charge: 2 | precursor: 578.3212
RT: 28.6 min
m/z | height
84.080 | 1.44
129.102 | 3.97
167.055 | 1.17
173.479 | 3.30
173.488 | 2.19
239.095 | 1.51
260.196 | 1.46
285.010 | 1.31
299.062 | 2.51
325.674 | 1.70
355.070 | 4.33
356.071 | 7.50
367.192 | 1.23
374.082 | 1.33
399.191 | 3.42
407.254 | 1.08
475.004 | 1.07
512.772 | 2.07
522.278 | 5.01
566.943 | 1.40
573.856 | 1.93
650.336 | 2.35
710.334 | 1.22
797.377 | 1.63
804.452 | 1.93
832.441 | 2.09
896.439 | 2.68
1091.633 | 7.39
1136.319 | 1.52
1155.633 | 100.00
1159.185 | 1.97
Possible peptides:
1) RLHDQM[+15.9949]VKI, probability 0.90
Modifications: oxidation on M6
Mass error: +4.2 ppm
Explained intensity: 72%
Protein: Ubiquitin conjugation factor E4 A (UBE4A, Q14139)
Taxon: Homo sapiens
Residues whose order the peaks leave open: R1-H3
Ions assigned: precursor 1155.633, b4 522.278, b6(2+) 399.191, b7 896.439, b5 650.336, b7-CH4SO 832.441, b8(2+) 512.772, b5(2+) 325.674, b6 797.377, y2 260.196, imm. K-NH3 84.080, b3 407.254

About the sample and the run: This one is from Homo sapiens. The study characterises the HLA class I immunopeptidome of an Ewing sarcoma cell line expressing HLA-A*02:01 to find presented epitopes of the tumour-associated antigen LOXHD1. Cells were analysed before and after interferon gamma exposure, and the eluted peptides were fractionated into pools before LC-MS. Data were acquired on peptides that had not been treated with a protease. The data come from Orbitrap Fusion.